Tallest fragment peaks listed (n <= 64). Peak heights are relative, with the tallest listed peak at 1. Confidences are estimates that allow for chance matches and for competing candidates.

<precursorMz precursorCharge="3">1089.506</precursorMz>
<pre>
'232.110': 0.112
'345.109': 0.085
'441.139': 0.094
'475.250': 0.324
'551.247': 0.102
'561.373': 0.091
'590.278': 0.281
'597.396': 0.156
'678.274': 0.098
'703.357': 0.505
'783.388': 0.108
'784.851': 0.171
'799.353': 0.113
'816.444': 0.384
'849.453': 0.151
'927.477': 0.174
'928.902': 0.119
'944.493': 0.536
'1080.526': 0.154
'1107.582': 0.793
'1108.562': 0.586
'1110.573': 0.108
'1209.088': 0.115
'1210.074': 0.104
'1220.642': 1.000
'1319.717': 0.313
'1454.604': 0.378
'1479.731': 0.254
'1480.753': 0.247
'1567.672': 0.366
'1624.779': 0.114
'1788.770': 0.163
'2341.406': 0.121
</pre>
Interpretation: VSWQEPHC[Carbamidomethyl]ESDVLGYC[Carbamidomethyl]VLYQLIN[Deamidated]GGDVK, probability 0.90
Molecular formula: C144H216N36O47S2 | Cleavages seen: 12 of 27 | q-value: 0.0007 | Protein match: Integrin beta-4 isoform X1 (itgb4, A0AC58G6C8) | Taxon: Danio rerio | Observed mass: 3265.496 Da
What each peak is:
<pre>
'232.110': 0.112 none
'345.109': 0.085 none
'441.139': 0.094 none
'475.250': 0.324 y5
'551.247': 0.102 none
'561.373': 0.091 none
'590.278': 0.281 y6
'597.396': 0.156 none
'678.274': 0.098 b11++
'703.357': 0.505 y7
'783.388': 0.108 none
'784.851': 0.171 none
'799.353': 0.113 none
'816.444': 0.384 y8
'849.453': 0.151 none
'927.477': 0.174 y9-NH3
'928.902': 0.119 none
'944.493': 0.536 y9
'1080.526': 0.154 none
'1107.582': 0.793 y10
'1108.562': 0.586 none
'1110.573': 0.108 none
'1209.088': 0.115 none
'1210.074': 0.104 none
'1220.642': 1.000 y11
'1319.717': 0.313 y12
'1454.604': 0.378 b12
'1479.731': 0.254 y13
'1480.753': 0.247 none
'1567.672': 0.366 b13
'1624.779': 0.114 y14-H2O
'1788.770': 0.163 none
'2341.406': 0.121 none
</pre>

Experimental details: The specimen is from Danio rerio. The sample: material: regenerating mandible tissue. The enzyme used for digestion was trypsin. Spectrometer: Q Exactive HF. Charge deconvolution was applied to those fragments whose charge was readable.